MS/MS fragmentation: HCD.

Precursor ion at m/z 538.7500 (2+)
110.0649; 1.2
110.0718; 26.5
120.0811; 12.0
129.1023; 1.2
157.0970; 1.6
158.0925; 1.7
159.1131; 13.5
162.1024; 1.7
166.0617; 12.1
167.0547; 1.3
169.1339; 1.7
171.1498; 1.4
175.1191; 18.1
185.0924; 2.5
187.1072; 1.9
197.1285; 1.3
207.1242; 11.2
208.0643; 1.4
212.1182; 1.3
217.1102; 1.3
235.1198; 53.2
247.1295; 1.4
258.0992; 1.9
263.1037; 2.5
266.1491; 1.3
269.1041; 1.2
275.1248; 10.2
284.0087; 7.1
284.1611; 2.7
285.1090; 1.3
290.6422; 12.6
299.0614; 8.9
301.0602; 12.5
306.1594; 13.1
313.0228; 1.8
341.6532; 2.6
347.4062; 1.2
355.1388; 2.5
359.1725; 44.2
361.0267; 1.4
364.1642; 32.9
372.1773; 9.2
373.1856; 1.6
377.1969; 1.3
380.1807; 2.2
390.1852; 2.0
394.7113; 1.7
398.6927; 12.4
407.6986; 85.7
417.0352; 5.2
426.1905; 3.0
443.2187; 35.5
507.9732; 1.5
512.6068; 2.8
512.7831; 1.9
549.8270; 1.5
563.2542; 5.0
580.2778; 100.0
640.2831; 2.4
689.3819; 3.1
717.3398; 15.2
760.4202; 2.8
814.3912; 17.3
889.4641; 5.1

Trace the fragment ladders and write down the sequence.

Precursor (2+) at m/z 538.7500: neutral mass 1075.485 Da.

y series, C-terminal end first, starting from the mass of water plus a proton (19.018):
y1 175.1191: +156.1013 = R
y2 306.1594: +131.0403 = M
y3 443.2187: +137.0593 = H
y4 580.2778: +137.0591 = H
y5 717.3398: +137.0620 = H
y6 814.3912: +97.0514 = P
Subtract the last y ion from the whole peptide (MH+): 262.10 = a gap that fits D + F (order open)

Together the steps give {262.10}PHHHMR, with each open stretch written as its mass.

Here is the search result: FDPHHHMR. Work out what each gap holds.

The gap of 262.10 is FD, calculated 262.095.
Whole peptide: calculated 1075.477 Da, measured 1075.485.

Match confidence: 0.90
Ions assigned:
mz,ion
110.0718,imm(H)
120.0811,imm(F)
158.0925,y1-NH3
175.1191,y1
207.1242,int. PH-CO
235.1198,int. PH
247.1295,int. HH-CO
263.1037,b2
275.1248,int. HH
290.6422,y4++
306.1594,y2
359.1725,y5++
372.1773,int. PHH
407.6986,y6++
426.1905,y3-NH3
443.2187,y3
563.2542,y4-NH3
580.2778,y4
717.3398,y5
814.3912,y6